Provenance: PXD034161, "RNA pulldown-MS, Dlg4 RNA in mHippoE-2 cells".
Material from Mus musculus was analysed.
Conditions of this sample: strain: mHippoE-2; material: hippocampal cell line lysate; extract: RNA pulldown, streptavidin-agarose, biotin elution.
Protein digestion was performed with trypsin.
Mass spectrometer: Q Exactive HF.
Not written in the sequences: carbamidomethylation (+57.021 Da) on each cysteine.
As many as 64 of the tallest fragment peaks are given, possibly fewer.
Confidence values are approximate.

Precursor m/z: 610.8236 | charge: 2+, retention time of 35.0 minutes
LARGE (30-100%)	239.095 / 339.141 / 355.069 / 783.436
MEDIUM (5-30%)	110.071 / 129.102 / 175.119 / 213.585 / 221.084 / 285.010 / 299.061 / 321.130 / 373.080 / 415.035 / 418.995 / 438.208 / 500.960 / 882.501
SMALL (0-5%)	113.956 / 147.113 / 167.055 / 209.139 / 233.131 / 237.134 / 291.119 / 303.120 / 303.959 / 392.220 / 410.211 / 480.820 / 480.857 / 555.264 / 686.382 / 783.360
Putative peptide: NSHVPPAETIR
Reliability: 90%
Modified residues: none
Monoisotopic mass: 1219.6309 Da
Precursor mass error: +1.4 ppm
Bonds covered: 4 of 10
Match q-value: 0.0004
Neutral mass: 1219.633 Da
Fragment matches: 783.44 is y7; 339.14 is b3; 321.13 is b3-H2O; 110.07 is imm. H; 438.21 is b4; 882.50 is y8; 175.12 is y1; 392.22 is y7++; 686.38 is y6; 410.21 is a4